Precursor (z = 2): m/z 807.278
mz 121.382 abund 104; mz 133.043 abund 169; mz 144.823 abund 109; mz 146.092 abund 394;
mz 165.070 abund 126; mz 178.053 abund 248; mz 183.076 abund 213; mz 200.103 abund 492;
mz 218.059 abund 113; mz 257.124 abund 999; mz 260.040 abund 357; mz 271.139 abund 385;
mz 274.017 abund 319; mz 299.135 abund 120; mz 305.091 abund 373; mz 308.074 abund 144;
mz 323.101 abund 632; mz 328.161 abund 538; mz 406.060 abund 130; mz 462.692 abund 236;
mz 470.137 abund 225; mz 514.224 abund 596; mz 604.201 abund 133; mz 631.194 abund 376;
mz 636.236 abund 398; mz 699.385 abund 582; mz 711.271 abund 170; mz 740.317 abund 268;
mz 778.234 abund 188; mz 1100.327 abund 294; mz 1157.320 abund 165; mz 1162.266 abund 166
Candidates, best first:
#1 AQAAD[Carbamidomethyl]PEDC[Carbamidomethyl]EM[Oxidation]C[Carbamidomethyl]GS: very weak
#2 [Carbamidomethyl]-AQAADPEDC[Carbamidomethyl]EM[Oxidation]C[Carbamidomethyl]GS: very weak
Ion assignments (best match):
mz 121.382 abund 104 <?>; mz 133.043 abund 169 <Imm-C(cam)>; mz 144.823 abund 109 <?>; mz 146.092 abund 394 <?>;
mz 165.070 abund 126 <?>; mz 178.053 abund 248 <?>; mz 183.076 abund 213 <b2-NH3>; mz 200.103 abund 492 <b2>;
mz 218.059 abund 113 <?>; mz 257.124 abund 999 <?>; mz 260.040 abund 357 <?>; mz 271.139 abund 385 <b3>;
mz 274.017 abund 319 <?>; mz 299.135 abund 120 <?>; mz 305.091 abund 373 <y3-H2O>; mz 308.074 abund 144 <?>;
mz 323.101 abund 632 <y3>; mz 328.161 abund 538 <?>; mz 406.060 abund 130 <?>; mz 462.692 abund 236 <?>;
mz 470.137 abund 225 <y4>; mz 514.224 abund 596 <b5>; mz 604.201 abund 133 <?>; mz 631.194 abund 376 <?>;
mz 636.236 abund 398 <?>; mz 699.385 abund 582 <?>; mz 711.271 abund 170 <?>; mz 740.317 abund 268 <b7>;
mz 778.234 abund 188 <int. PEDC[Carbamidomethyl]EM[Oxidation]>; mz 1100.327 abund 294 <y9>; mz 1157.320 abund 165 <?>; mz 1162.266 abund 166 <?>

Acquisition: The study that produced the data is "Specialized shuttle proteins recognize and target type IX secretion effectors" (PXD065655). The sample material stems from Flavobacterium johnsoniae. Recorded for this sample: strain: CJ1827 (streptomycin-resistant derivative of ATCC 17061); material: cell lysate; medium: Casitone Yeast Extract (CYE); extract: anti-GFP co-immunoprecipitation after DSSO cross-linking. Digestion enzyme: trypsin. Data were collected on Q Exactive Plus. Multiply charged fragments may be listed at their singly charged m/z, since the data were charge-deconvoluted.